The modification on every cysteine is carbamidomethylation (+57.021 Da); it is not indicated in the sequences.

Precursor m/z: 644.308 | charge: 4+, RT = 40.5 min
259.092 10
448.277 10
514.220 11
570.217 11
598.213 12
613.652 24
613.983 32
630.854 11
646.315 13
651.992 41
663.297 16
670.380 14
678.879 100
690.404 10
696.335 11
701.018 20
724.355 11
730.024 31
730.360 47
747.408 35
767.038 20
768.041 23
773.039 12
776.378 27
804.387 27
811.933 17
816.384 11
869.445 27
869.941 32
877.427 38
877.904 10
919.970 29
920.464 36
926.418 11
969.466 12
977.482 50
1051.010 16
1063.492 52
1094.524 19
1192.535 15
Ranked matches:
* GAEESFDTDEHPRPQSTIETLSK [high]
Modified residues: none
Chemical formula: C108H168N30O43
Bond coverage: 11 of 22
Measured neutral mass: 2573.203 Da
Peaks accounted for:
259.09,int(EE)
448.28,y4
613.65,y16+++
613.98,y16+++ M+1
651.99,y17+++
678.88,y12++
690.40,y6
701.02,y18+++
730.02,y19+++
730.36,y19+++ M+1
747.41,y13++
773.04,y20+++
811.93,y14++
869.45,y15++
869.94,y15++ M+1
919.97,y16++
920.46,y16++ M+1
977.48,y17++
1051.01,y18++
1094.52,y19++

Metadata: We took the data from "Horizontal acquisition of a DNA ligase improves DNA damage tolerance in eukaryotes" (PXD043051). The sample derives from Adineta vaga. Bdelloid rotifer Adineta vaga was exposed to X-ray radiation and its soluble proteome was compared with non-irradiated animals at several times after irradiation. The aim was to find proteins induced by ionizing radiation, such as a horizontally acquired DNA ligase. Sample conditions: material: whole animal soluble protein extract. Digested with trypsin. Which instrument? timsTOF Pro.